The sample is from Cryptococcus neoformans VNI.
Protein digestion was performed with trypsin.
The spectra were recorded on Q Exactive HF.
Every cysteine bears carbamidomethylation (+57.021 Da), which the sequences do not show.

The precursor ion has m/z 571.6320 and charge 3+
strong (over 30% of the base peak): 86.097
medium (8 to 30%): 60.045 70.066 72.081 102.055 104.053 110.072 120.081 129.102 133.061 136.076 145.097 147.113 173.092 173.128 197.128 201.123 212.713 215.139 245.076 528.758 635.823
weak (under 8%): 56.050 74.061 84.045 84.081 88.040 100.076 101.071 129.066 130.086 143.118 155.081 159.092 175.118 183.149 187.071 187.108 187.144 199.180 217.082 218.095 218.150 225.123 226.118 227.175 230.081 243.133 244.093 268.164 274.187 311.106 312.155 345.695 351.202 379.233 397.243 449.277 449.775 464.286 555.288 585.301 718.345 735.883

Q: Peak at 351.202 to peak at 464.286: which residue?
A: Subtraction gives 113.084, which matches the residue mass of leucine or isoleucine (L/I) (113.084).

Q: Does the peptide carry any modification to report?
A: None.

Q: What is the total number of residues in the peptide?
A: 15 residues in total.

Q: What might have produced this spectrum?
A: {"ELSLTIHDNPELGFK": 0.99}

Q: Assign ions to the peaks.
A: 86.097 -> immonium L/I | 120.081 -> immonium F | 215.139 -> a2 | 70.066 -> immonium P | 129.102 -> y1-H2O | 173.128 -> int(LS-CO) | 201.123 -> int(LS) | 147.113 -> y1 | 528.758 -> y9++ | 635.823 -> y11++ | 110.072 -> immonium H | 60.045 -> immonium S | 102.055 -> a1 | 225.123 -> b2-H2O | 312.155 -> b3-H2O | 88.040 -> immonium D | 243.133 -> b2 | 735.883 -> y13++ | 74.061 -> y1++ | 84.081 -> immonium K-NH3 | 464.286 -> y4 | 351.202 -> y3 | 130.086 -> y1-NH3 | 84.045 -> immonium E-H2O | 585.301 -> y10++ | 345.695 -> y6++

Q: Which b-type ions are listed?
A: b2.

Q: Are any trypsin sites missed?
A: There are none.

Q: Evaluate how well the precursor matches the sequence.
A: Using the theoretical m/z of 571.6333, one obtains an error of -2.3 ppm.